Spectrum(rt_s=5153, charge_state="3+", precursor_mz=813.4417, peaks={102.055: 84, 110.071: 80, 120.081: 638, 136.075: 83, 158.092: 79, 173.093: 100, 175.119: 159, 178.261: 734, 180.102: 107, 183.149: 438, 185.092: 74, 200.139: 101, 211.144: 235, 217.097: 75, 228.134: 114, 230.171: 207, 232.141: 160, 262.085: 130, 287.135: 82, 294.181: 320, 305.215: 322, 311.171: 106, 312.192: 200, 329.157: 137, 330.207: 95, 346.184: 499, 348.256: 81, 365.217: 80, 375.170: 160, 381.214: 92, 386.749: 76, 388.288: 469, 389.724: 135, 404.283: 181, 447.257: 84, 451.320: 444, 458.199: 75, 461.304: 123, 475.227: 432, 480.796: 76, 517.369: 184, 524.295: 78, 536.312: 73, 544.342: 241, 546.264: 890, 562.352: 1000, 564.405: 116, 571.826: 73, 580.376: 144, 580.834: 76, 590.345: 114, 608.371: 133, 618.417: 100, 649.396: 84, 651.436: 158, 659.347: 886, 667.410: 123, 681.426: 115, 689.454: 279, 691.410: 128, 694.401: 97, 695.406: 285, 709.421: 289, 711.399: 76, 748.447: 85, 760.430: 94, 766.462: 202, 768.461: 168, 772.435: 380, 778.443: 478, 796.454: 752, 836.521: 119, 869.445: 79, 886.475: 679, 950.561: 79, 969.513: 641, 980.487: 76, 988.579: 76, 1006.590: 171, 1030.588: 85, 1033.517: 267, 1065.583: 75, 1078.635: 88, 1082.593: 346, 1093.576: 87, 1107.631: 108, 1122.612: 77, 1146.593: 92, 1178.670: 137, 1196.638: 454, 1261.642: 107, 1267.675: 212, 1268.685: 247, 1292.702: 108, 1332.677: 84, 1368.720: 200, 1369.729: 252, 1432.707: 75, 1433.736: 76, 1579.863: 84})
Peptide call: EK[TMTpro]FSPLTANLM[Oxidation]NLLAENGR
How sure: confident, 99%
Mods: a TMTpro tag on K2 and oxidation on M11; Elemental formula: C100[13C]7H177N27[15N]2O33S; Calculated mass: 2437.2960 Da; Mass error: +3.0 ppm; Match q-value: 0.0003; Protein match: ATP synthase peripheral stalk subunit OSCP, mitochondrial (Atp5po, Q9DB20); Protein's organism: Mus musculus; Residues whose order the peaks leave open: E1-K2
Annotated peaks:
- 175.119: y_1
- 232.141: y_2
- 346.184: y_3
- 475.227: y_4
- 546.264: y_5
- 659.347: y_6
- 772.435: y_7
- 886.475: y_8
- 1033.517: y_9
- 1146.593: y_10
- 562.352: b_2
- 709.421: b_3
- 796.454: b_4
- 447.257: b_5^2
- 1006.590: b_6
- 1107.631: b_7
- 1178.670: b_8
- 158.092: y_1-NH3
- 329.157: y_3-NH3
- 458.199: y_4-NH3
- 869.445: y_8-NH3
- 969.513: y_9-CH4SO
- 1082.593: y_10-CH4SO
- 1196.638: y_11-CH4SO
- 1267.675: y_12-CH4SO
- 1368.720: y_13-CH4SO
- 544.342: b_2-H2O
- 691.410: b_3-H2O
- 778.443: b_4-H2O
- 389.724: b_4-H2O^2
- 988.579: b_6-H2O
- 580.834: b_8-H2O^2
- 694.401: b_10-H2O^2
- 102.055: a_1
- 681.426: a_3
- 768.461: a_4
- 173.093: internal-TA
- 183.149: internal-PL-CO
- 185.092: internal-SP
- 200.139: internal-NL-CO
- 211.144: internal-PL
- 228.134: internal-NL
- 262.085: internal-M[Oxidation]N
- 287.135: internal-TAN
- 294.181: internal-PLT-H2O
- 312.192: internal-PLT
- 375.170: internal-NLM[Oxidation]
- 580.376: internal-K[TMTpro]F
- 649.396: internal-K[TMTpro]FS-H2O
- 667.410: internal-K[TMTpro]FS
- 120.081: imm F
- 305.215: cleaved tag
- 1268.685: y_12-CH4SO M+1
- 1369.729: y_13-CH4SO M+1

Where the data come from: The material is from Mus musculus. Digestion enzyme: trypsin. For these measurements the instrument was Orbitrap Fusion Lumos and fragmentation was done by HCD.